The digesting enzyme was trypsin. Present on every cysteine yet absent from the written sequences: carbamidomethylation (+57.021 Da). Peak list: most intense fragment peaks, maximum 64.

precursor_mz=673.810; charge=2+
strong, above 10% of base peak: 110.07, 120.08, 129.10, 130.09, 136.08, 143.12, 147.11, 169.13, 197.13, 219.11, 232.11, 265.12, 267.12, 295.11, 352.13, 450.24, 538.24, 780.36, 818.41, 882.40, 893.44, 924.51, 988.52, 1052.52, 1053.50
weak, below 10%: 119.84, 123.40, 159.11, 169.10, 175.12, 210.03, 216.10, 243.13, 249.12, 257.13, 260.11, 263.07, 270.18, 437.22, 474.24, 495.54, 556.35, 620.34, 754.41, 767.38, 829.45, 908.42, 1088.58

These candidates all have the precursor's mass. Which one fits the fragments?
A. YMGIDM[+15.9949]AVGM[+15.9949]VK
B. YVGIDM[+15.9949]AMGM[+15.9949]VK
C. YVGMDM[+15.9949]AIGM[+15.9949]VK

A fits best.

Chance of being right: 0.99
Fragment annotation: 147.11 [y1 +K], 450.24 [y4 +GM[+15.9949]V], 620.34 [y6 +AV], 767.38 [y7 +M[+15.9949]], 882.40 [y8 +D], 1052.52 [y10 +GI], 295.11 [b2 +YM], 352.13 [b3 +G], 129.10 [y1-H2O], 130.09 [y1-NH3], 556.35 [y6-CH4SO], 818.41 [y8-CH4SO], 988.52 [y10-CH4SO], 267.12 [a2], 263.07 [int(DM[+15.9949])], 136.08 [immonium Y]